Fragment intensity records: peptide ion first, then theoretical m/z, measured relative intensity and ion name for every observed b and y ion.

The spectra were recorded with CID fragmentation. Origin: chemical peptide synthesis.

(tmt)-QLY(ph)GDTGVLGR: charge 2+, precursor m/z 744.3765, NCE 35
- 232.140/0.020 y2
- 345.224/0.070 y3
- 358.229/0.160 b1
- 359.198/0.030 y7^2
- 444.293/0.030 y4
- 471.313/0.070 b2
- 501.314/0.070 y5
- 602.362/1.000 y6
- 714.343/0.110 b3
- 717.389/0.040 y7
- 771.364/0.020 b4
- 774.410/0.050 y8
- 886.391/0.880 b5
- 987.439/0.020 b6
- 1017.440/0.070 y9
- 1044.460/0.050 b7
- 1130.524/0.160 y10
- 1143.528/0.140 b8
- 1256.613/0.080 b9
- 1313.634/0.060 b10

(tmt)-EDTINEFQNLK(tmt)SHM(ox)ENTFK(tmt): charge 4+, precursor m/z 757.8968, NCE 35
- 376.276/0.143 y1
- 474.240/0.086 b2
- 523.344/0.229 y2
- 532.625/0.029 y9^3
- 570.320/0.029 y10^3
- 575.287/0.086 b3
- 576.289/0.057 y7^2
- 608.334/0.029 y11^3
- 619.805/0.029 y8^2
- 624.392/0.200 y3
- 651.021/0.057 y12^3
- 672.358/0.286 b13^3
- 688.371/0.171 b4
- 700.043/0.143 y13^3
- 721.370/0.314 b14^3
- 738.435/1.000 y4
- 764.384/0.114 b15^3
- 781.072/0.229 y15^3
- 798.434/0.143 y9^2
- 802.414/0.400 b5
- 836.081/0.086 b17^3
- 852.449/0.114 y17^3
- 854.976/0.114 y10^2
- 867.477/0.200 y5
- 885.104/0.057 b18^3
- 895.988/0.171 b11^2
- 911.998/0.229 y11^2
- 931.457/0.486 b6
- 939.504/0.200 b12^2
- 976.027/0.114 y12^2
- 1008.034/0.200 b13^2
- 1014.513/0.086 y6
- 1049.561/0.057 y13^2
- 1078.525/0.114 b7
- 1206.584/0.029 b8

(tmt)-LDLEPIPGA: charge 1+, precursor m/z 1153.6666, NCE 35
- 343.254/0.010 b1
- 458.281/0.170 b2
- 571.365/0.100 b3
- 700.408/0.590 b4
- 797.461/0.160 b5
- 910.545/1.000 b6
- 1007.597/0.020 b7
- 1064.619/0.090 b8

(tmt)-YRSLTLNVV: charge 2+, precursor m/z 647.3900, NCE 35
- 217.155/0.010 y2
- 331.198/0.020 y3
- 375.229/0.010 b4^2
- 393.234/0.010 b1
- 425.753/0.030 b5^2
- 444.282/0.010 y4
- 482.295/0.040 b6^2
- 539.316/0.710 b7^2
- 549.335/0.030 b2
- 588.851/1.000 b8^2
- 749.451/0.020 b4
- 850.498/0.020 b5
- 901.547/0.010 y8
- 963.582/0.060 b6
- 1077.625/0.140 b7
- 1176.694/0.010 b8